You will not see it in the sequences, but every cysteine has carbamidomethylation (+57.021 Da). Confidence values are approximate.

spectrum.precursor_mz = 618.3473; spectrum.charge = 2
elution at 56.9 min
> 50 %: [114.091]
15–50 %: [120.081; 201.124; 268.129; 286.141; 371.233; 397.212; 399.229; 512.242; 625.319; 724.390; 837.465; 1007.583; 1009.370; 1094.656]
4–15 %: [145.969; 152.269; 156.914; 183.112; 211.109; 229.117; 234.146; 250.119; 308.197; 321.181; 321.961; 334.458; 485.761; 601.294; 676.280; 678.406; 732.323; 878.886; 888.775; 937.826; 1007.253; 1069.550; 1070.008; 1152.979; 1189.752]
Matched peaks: 234.146: y2 +SK; 397.212: y3 +Y; 512.242: y4 +D; 625.319: y5 +L; 724.390: y6 +V; 837.465: y7 +L; 1007.583: y9 +GL; 229.117: b2 +[Acetyl]-VS; 286.141: b3 +G; 399.229: b4 +L; 211.109: b2-H2O; 268.129: b3-H2O; 114.091: a1; 201.124: a2; 371.233: a4
Ranking: {"[Acetyl]-VSGLLVLDYSK": "99%"}
PTMs: acetylation on the N-terminus; Elemental formula: C57H94N12O18; Monoisotopic mass: 1234.6809 Da; Precursor error: -0.7 ppm; Explained intensity: 61%; Cleavages seen: 8 of 10; Taxon: Homo sapiens; Precursor neutral mass: 1234.680 Da

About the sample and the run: Material from Homo sapiens was analysed. Enzymatic digestion was performed using trypsin. Ion dissociation was performed by HCD.